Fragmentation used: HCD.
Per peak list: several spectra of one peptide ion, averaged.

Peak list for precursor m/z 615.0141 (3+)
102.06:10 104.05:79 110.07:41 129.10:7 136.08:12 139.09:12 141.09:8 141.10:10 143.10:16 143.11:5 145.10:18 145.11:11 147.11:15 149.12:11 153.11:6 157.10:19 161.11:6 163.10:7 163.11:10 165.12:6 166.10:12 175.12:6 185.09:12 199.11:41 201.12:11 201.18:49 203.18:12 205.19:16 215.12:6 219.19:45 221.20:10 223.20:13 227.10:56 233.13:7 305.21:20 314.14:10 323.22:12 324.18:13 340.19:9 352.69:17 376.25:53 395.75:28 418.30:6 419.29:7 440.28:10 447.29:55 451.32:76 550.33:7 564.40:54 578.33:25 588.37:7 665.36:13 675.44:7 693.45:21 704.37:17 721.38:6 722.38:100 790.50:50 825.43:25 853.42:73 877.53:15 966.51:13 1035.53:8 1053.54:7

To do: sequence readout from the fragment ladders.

Precursor (3+) at m/z 615.0141: neutral mass 1842.020 Da.

y ions: C-terminus first, starting mass water plus a proton (19.018):
y1 451.32: +432.30 = K(+304.21)
y2 564.40: +113.08 = L/I
y3 693.45: +129.05 = E
y4 790.50: +97.05 = P
y5 877.53: +87.03 = S
Whole peptide (MH+) minus the last y ion: 965.50 = an unresolved gap

b ladder as read from the N-terminus, with a proton (1.007) as the base:
b1 376.25: +375.24 = A with the terminal +304.21
b2 447.29: +71.04 = A
b3 578.33: +131.04 = M
b4 665.36: +87.03 = S
b5 722.38: +57.02 = G
b6 853.42: +131.04 = M
b7 966.51: +113.09 = L/I
b8 1053.54: +87.03 = S

Match = (itraq8)-AAMSGMLSPELK(itraq8), mass (calc.) = 1842.020 Da. Note that the steps do not separate L from I.

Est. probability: 99%
Fragment annotation: b5 (722.38), Imm-M (104.05), y1 (451.32), b6 (853.42), int. PE (227.10), b2 (447.29), y2 (564.40), b1 (376.25), y4 (790.50), int. PE-CO (199.11), y4²⁺ (395.75), a6 (825.43), b3 (578.33), y3 (693.45), intact tag (305.21), int. SP-CO (157.10), b5-H2O (704.37), y5 (877.53), b4 (665.36), b7 (966.51), int. SP (185.09), int. LS (201.12), int. SPE (314.14), Imm-E (102.06), int. PEL (340.19), b8-H2O (1035.53), y3-H2O (675.44), a2 (419.29), b8 (1053.54), a3 (550.33)